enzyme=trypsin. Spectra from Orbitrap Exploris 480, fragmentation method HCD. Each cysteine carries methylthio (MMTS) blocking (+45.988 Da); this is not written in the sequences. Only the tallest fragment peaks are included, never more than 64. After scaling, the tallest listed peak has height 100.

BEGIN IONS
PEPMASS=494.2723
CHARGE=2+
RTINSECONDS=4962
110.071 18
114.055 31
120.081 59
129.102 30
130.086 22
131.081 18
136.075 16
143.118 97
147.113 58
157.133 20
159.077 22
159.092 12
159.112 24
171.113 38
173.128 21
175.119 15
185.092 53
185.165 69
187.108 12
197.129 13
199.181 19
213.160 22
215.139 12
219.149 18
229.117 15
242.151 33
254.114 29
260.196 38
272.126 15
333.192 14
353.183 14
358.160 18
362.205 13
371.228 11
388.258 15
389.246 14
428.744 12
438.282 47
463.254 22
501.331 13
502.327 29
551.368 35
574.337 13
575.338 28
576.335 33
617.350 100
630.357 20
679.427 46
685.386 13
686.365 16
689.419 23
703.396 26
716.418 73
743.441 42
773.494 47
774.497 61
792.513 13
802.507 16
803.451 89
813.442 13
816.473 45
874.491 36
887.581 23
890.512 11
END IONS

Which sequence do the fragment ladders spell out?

With m/z 494.2723 and charge 2+, the precursor has a neutral mass of 986.530 Da.

y ladder, read from the C-terminal end, beginning with water plus a proton (19.018):
y1 147.113: +128.095 = K
y2 260.196: +113.083 = L/I
y4 502.327: +242.131 = maybe E + L/I, or K + N; order not shown
y5 617.350: +115.023 = D
y6 716.418: +99.068 = V
y7 803.451: +87.033 = S
y8 874.491: +71.040 = A
MH+ exceeds the last y ion by 113.05, corresponding to A with the terminal +42.01

b series | from N-terminus | start H+ (1.007):
b1 114.055: +113.048 = A with the terminal +42.01
b2 185.092: +71.037 = A
b3 272.126: +87.034 = S

The steps fix [+42.0106]-AASVD[242.131]LK, where a mass stands for residues that they leave open. Mass does not tell L from I, so L stands for either.

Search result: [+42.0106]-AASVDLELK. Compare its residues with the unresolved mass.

LE weighs 242.127, for the gap of 242.131.
Peptide mass: 986.528 Da (calculated).

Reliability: 99%
Assigned peaks: y(1) 147.113, y(2) 260.196, y(4) 502.327, y(5) 617.350, y(6) 716.418, y(7) 803.451, y(8) 874.491, b(1) 114.055, b(2) 185.092, b(3) 272.126, y(1)-H2O 129.102, y(1)-NH3 130.086, y(3)-H2O 371.228, y(8)-H2O++ 428.744, b(3)-H2O 254.114, b(4)-H2O 353.183, internal DLE 358.160